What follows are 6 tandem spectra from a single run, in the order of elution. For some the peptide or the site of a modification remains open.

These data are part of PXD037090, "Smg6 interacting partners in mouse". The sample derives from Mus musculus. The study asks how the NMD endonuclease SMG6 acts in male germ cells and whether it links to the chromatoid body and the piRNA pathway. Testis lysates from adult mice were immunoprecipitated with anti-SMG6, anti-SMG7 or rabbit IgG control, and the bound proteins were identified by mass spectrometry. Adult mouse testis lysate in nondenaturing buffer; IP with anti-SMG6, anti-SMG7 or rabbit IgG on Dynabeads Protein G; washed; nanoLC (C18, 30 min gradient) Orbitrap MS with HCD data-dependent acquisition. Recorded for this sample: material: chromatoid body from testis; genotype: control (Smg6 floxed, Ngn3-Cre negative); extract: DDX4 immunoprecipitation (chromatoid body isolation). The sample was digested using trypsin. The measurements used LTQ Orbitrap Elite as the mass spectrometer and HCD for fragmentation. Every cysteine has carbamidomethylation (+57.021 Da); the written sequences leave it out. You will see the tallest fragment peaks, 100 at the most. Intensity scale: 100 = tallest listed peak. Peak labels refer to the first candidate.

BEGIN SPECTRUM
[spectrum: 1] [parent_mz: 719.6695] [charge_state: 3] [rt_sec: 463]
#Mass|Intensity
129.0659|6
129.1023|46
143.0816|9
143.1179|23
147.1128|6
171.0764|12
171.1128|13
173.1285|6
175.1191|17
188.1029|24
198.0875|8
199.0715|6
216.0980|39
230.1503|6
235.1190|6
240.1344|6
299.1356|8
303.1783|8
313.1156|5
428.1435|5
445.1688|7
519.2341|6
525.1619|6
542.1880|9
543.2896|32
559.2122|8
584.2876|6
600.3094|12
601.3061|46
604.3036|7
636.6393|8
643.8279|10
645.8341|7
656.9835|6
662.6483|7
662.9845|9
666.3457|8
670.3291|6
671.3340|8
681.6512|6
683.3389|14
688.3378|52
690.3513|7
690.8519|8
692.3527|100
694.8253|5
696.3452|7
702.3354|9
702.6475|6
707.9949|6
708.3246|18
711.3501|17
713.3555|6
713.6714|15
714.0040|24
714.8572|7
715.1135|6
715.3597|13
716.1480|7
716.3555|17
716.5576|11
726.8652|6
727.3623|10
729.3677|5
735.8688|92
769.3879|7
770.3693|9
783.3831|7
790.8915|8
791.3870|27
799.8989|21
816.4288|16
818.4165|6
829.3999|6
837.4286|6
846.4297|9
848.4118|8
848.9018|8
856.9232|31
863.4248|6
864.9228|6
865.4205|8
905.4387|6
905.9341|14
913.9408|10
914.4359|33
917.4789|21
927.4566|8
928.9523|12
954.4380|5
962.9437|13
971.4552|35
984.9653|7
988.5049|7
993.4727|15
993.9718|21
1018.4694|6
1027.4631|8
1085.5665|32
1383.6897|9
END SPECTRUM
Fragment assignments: 175.1191 = y1, 303.1783 = y2, 601.3061 = y5, 688.3378 = y6, 816.4288 = y7, 917.4789 = y8, 1085.5665 = y10, 543.2896 = y10(2+), 600.3094 = y11(2+), 643.8279 = y12(2+), 1383.6897 = y13, 692.3527 = y13(2+), 735.8688 = y14(2+), 799.8989 = y15(2+), 856.9232 = y16(2+), 914.4359 = y17(2+), 971.4552 = y18(2+), 681.6512 = y19(3+), 216.0980 = b2, 445.1688 = b4, 559.2122 = b5, 670.3291 = y6-18, 726.8652 = y14-18(2+), 727.3623 = y14-17(2+), 790.8915 = y15-18(2+), 791.3870 = y15-17(2+), 848.4118 = y16-17(2+), 905.4387 = y17-18(2+), 962.9437 = y18-17(2+), 198.0875 = b2-18, 199.0715 = b2-17, 313.1156 = b3-17, 428.1435 = b4-17, 542.1880 = b5-17, 188.1029 = a2, 713.6714 = precursor-18(3+), 230.1503 = int TK, 299.1356 = int PSN, 714.0040 = precursor-18(3+) 13C
Peptide candidates:
  NTNN[Deamidated]NQSPSNPATKSPSNQR 50%
  NTN[Deamidated]NNQSPSNPATKSPSNQR 50%
The doubt is over which residue is modified.

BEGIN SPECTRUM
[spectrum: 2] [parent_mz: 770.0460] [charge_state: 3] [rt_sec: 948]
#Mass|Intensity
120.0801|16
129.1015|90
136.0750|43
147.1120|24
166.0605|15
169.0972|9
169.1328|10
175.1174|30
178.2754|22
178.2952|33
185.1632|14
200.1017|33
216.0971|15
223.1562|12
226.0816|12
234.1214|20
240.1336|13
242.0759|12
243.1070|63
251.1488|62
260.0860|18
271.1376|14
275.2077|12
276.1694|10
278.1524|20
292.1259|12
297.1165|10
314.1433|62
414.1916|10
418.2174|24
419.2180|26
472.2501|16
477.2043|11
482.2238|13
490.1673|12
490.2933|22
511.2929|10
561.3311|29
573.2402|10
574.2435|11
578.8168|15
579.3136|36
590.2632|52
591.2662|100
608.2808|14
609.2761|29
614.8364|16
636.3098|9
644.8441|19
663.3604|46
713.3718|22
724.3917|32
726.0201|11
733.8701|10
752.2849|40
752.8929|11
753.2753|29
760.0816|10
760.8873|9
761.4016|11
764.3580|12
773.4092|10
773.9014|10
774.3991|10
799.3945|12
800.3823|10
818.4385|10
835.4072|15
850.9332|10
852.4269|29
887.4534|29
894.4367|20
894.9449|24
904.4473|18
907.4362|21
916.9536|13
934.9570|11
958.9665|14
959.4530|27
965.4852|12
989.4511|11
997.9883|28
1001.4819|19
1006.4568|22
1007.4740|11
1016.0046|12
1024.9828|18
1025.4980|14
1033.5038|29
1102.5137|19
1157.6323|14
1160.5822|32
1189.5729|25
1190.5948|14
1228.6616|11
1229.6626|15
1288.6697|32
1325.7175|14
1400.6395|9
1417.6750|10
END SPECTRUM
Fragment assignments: 147.1120 = y1, 275.2077 = y2, 490.2933 = y4, 561.3311 = y5, 724.3917 = y6, 887.4534 = y7, 1189.5729 = y10, 1417.6750 = y12, 852.4269 = y15(2+), 997.9883 = y17(2+), 1033.5038 = y18(2+), 243.1070 = b2, 314.1433 = b3, 477.2043 = b4, 1006.4568 = b9, 129.1015 = y1-18, 1024.9828 = y18-17(2+), 226.0816 = b2-17, 297.1165 = b3-17, 1102.5137 = b10-17, 764.3580 = precursor-17(3+), 136.0750 = immonium Y
Peptide candidates:
  [Carbamyl]-AQAYQTGKDISTNYYASQKK 85%
Order not shown by the fragments: A1-Q2, T6-K8, S11-N13, S17-Q18

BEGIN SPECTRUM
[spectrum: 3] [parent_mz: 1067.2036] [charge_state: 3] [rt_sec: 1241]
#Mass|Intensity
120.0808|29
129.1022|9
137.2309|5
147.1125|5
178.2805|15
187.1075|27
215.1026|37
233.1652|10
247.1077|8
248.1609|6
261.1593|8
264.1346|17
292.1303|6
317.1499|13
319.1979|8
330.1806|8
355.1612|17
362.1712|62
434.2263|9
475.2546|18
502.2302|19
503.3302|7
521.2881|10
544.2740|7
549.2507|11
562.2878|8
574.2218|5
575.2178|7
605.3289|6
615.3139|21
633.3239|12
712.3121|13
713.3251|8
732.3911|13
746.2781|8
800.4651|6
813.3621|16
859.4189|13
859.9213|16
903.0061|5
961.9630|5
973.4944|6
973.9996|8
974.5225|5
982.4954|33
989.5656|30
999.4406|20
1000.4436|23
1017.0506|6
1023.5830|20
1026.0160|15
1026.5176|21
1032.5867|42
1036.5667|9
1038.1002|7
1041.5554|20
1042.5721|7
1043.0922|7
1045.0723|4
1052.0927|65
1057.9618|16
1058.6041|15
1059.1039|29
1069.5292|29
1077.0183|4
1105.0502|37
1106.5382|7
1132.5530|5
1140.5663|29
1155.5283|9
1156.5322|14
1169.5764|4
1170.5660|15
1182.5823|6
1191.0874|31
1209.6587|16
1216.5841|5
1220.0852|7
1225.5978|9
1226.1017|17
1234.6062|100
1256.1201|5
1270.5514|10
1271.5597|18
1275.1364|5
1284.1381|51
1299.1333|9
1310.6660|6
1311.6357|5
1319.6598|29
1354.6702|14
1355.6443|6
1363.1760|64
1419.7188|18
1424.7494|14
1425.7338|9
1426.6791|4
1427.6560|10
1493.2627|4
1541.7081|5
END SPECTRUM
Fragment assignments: 147.1125 = y1, 503.3302 = y4, 800.4651 = y7, 521.2881 = y10(2+), 1209.6587 = y12, 605.3289 = y12(2+), 1424.7494 = y15, 982.4954 = y20(2+), 1026.0160 = y21(2+), 1069.5292 = y22(2+), 1105.0502 = y23(2+), 1140.5663 = y24(2+), 1191.0874 = y25(2+), 1234.6062 = y26(2+), 1284.1381 = y27(2+), 1319.6598 = y28(2+), 1363.1760 = y29(2+), 1419.7188 = y30(2+), 1493.2627 = y31(2+), 215.1026 = b2, 362.1712 = b3, 475.2546 = b4, 562.2878 = b5, 633.3239 = b6, 732.3911 = b7, 129.1022 = y1-18, 1182.5823 = y25-17(2+), 1225.5978 = y26-18(2+), 1226.1017 = y26-17(2+), 1275.1364 = y27-18(2+), 1310.6660 = y28-18(2+), 1354.6702 = y29-17(2+), 544.2740 = b5-18, 615.3139 = b6-18, 973.4944 = b10-18, 187.1075 = a2, 233.1652 = int FL-28, 261.1593 = int FL, 120.0808 = immonium F, 1026.5176 = y21(2+) 13C
Peptide candidates:
  DVFLSAVSTAASSPGNRN[Deamidated]GGTPAPGSPAESLRK 95%
Order not shown by the fragments: D1-V2, P14-N18, G19-T21, P22-A23, P24-S26, P27-E29, S30-R32

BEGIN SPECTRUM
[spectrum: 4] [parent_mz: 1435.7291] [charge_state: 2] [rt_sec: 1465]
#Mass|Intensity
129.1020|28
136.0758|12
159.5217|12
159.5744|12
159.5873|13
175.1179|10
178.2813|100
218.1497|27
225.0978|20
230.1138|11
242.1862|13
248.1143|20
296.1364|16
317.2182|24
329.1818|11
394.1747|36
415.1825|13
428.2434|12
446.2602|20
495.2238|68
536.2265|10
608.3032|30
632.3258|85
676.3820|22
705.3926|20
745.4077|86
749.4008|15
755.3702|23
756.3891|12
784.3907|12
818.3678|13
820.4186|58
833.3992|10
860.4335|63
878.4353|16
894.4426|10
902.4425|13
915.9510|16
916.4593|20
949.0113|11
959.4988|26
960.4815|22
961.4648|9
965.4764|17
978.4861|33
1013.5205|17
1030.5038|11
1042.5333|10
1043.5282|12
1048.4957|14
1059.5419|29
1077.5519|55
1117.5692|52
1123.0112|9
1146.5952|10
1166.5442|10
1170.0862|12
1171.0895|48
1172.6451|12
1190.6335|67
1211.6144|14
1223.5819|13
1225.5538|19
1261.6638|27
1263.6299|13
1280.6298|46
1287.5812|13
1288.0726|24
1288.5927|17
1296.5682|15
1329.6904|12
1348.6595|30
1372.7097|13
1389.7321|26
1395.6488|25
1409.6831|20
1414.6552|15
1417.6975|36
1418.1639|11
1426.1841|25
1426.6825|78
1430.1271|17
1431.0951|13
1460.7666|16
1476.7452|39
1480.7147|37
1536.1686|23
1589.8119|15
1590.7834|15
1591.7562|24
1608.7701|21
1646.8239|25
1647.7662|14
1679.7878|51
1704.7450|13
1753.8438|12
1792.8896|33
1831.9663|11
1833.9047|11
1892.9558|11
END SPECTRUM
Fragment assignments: 218.1497 = y2, 317.2182 = y3, 446.2602 = y4, 632.3258 = y6, 745.4077 = y7, 860.4335 = y8, 959.4988 = y9, 1117.5692 = y11, 1280.6298 = y12, 1409.6831 = y13, 1480.7147 = y14, 1608.7701 = y15, 1679.7878 = y16, 1792.8896 = y17, 242.1862 = b2, 705.3926 = b6, 820.4186 = b7, 978.4861 = b9, 1077.5519 = b10, 1190.6335 = b11, 1261.6638 = b12, 1389.7321 = b13, 1460.7666 = b14, 1589.8119 = b15, 129.1020 = y1-18, 428.2434 = y4-18, 1042.5333 = y10-18, 1043.5282 = y10-17, 1591.7562 = y15-17, 960.4815 = b9-18, 961.4648 = b9-17, 1059.5419 = b10-18, 1372.7097 = b13-17, 1892.9558 = b18-18, 415.1825 = int DIGE, 136.0758 = immonium Y
Peptide candidates:
  IKATYQDGTVIAQAEYGTVDIGEEVAK as its M+1 isotope 99%
Order not shown by the fragments: I1-K2, A3-Q6, G8-T9, G17-T18, G22-E23, A26-K27

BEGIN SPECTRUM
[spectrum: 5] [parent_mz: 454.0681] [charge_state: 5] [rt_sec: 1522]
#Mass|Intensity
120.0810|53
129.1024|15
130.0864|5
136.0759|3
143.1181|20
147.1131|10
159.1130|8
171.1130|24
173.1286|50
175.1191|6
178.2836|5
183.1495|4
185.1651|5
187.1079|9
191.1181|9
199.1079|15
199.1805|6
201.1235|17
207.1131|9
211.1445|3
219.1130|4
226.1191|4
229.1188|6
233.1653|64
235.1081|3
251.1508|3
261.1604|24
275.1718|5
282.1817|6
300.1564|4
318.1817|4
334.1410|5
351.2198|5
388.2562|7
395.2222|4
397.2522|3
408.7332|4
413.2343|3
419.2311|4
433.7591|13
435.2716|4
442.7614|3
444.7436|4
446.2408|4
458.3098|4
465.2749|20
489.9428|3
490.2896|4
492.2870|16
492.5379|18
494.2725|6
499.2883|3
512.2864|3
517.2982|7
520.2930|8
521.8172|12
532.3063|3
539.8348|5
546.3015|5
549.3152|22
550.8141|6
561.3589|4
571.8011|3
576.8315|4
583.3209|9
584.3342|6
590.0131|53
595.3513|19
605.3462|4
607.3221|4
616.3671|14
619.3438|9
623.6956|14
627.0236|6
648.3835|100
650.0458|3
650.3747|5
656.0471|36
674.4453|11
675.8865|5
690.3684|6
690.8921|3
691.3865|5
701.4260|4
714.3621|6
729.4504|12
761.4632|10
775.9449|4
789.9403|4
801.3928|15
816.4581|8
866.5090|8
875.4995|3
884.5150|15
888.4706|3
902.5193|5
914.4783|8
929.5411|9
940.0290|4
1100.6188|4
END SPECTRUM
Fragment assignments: 147.1131 = y1, 275.1718 = y3, 388.2562 = y4, 517.2982 = y5, 616.3671 = y6, 729.4504 = y7, 866.5090 = y8, 433.7591 = y8(2+), 539.8348 = y10(2+), 884.5150 = y16(2+), 590.0131 = y16(3+), 623.6956 = y17(3+), 656.0471 = y18(3+), 187.1079 = b2, 595.3513 = b6, 129.1024 = y1-18, 130.0864 = y1-17, 201.1235 = y2-17, 499.2883 = y5-18, 282.1817 = b3-18, 159.1130 = a2, 300.1564 = int ELG, 690.3684 = int PLRAHD
Peptide candidates:
  VSLPTPLRAHDVLHLVELGAK as its M+1 isotope 99%
Order not shown by the fragments: V1-S2, L7-D11, V12-L13, G19-A20

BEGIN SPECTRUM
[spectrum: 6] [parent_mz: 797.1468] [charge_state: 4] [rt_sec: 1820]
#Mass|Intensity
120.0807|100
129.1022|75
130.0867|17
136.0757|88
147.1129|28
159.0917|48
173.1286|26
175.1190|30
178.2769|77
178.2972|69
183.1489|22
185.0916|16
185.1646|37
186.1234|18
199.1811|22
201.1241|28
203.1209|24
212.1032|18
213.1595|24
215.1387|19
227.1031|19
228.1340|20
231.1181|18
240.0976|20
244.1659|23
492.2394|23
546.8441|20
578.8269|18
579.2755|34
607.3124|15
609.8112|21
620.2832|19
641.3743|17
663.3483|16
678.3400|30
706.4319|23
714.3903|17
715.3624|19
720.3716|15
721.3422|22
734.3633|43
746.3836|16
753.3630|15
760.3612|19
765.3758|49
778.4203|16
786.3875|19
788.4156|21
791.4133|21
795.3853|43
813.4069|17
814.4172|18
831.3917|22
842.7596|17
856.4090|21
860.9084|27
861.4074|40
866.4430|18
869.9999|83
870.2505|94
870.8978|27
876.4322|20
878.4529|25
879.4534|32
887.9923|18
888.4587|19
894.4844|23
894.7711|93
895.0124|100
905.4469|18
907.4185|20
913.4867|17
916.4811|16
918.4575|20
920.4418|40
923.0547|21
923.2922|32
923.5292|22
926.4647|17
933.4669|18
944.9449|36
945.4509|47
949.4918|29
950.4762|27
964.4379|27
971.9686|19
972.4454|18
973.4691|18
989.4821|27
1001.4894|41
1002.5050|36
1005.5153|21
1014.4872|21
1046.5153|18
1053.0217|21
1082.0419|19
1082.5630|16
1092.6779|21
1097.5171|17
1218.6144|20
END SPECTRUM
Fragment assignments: 175.1190 = y1, 492.2394 = y4, 579.2755 = y5, 678.3400 = y6, 765.3758 = y7, 878.4529 = y8, 949.4918 = y9, 814.4172 = b7, 795.3853 = b14(2+), 860.9084 = b15(2+), 944.9449 = b17(2+), 1001.4894 = b18(2+), 786.3875 = b14-18(2+), 120.0807 = immonium F, 861.4074 = b15(2+) 13C, 879.4534 = y8 13C, 945.4509 = b17(2+) 13C
Peptide candidates:
  SRKDQAQFLADEEAMPALFSALSVSSTER as its M+1 isotope 90%
Order not shown by the fragments: S1-Q7, F8-A14, P16-A17, F19-S20, S26-E28